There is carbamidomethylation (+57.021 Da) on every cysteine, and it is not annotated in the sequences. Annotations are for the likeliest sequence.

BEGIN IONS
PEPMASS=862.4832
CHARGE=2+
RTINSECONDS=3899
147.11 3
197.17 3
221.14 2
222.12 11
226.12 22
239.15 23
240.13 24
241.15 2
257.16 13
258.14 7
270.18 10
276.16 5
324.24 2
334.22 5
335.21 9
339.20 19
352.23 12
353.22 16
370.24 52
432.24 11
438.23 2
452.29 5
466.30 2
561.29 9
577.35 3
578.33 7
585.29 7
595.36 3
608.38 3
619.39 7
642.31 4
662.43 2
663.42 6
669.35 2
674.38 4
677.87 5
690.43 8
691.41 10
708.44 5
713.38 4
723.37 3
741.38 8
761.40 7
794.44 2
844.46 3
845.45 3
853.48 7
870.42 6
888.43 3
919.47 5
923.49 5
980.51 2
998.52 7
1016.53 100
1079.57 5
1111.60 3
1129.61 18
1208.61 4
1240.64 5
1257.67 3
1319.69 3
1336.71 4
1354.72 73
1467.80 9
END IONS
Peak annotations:
147.11 → y1 +K
276.16 → y2 +E
432.24 → y4 +GV
561.29 → y5 +E
674.38 → y6 +I
761.40 → y7 +S
919.47 → y9 +GT
1016.53 → y10 +P
1129.61 → y11 +L
1257.67 → y12 +Q
1354.72 → y13 +P
677.87 → y13++
1467.80 → y14 +L
257.16 → b2 +QK
370.24 → b3 +L
595.36 → b5 +PQ
708.44 → b6 +L
258.14 → y2-H2O
998.52 → y10-H2O
1111.60 → y11-H2O
1240.64 → y12-NH3
1336.71 → y13-H2O
669.35 → y13-NH3++
239.15 → b2-H2O
240.13 → b2-NH3
352.23 → b3-H2O
353.22 → b3-NH3
577.35 → b5-H2O
578.33 → b5-NH3
690.43 → b6-H2O
691.41 → b6-NH3
853.48 → prec-H2O++
226.12 → internal PQ
339.20 → internal LPQ
452.29 → internal LPQL
585.29 → internal PGTSIE
Candidates, best first:
#1 QKLPQLPGTSIEGVEK (99%)
Modifications: none
Calculated mass: 1722.9516 Da
Matched intensity: 81%
Observed mass: 1722.952 Da
Stretches of unproven order: Q1-K2, G8-T9, G13-V14

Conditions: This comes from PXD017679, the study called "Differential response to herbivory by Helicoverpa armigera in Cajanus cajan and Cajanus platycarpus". The sample under study is from Cajanus cajan. Experimental condition: material: leaf. Cleavage enzyme: trypsin. MS used: Q Exactive HF.